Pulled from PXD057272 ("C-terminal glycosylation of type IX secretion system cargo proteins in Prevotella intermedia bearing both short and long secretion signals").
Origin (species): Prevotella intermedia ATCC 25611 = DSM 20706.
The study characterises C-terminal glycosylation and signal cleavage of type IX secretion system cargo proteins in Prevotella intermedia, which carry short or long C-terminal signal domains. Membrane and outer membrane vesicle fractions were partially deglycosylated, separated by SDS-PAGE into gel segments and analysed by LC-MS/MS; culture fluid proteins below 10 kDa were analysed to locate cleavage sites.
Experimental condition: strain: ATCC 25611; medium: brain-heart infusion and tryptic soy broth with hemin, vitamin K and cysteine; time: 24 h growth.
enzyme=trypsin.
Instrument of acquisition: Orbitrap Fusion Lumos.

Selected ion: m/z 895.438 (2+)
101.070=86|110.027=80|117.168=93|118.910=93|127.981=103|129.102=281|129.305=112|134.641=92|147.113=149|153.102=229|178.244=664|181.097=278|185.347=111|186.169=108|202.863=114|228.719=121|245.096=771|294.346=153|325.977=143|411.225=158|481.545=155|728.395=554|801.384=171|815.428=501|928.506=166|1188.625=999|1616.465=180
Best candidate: LEDPM(ox)PYLSPDQLQK, probability 90%
Molecular formula: C79H124N18O27S; Calculated mass: 1788.8604 Da; Share of listed intensity explained: 41%; Backbone bonds with an ion: 5 of 14; From protein: Uncharacterized protein (CUB97_09340, A0A2M8MB08); Precursor neutral mass: 1788.861 Da
Peak annotations:
- 101.070: imm. Q
- 129.102: y1-H2O
- 147.113: y1
- 728.395: y6
- 815.428: y7
- 928.506: y8
- 1188.625: y10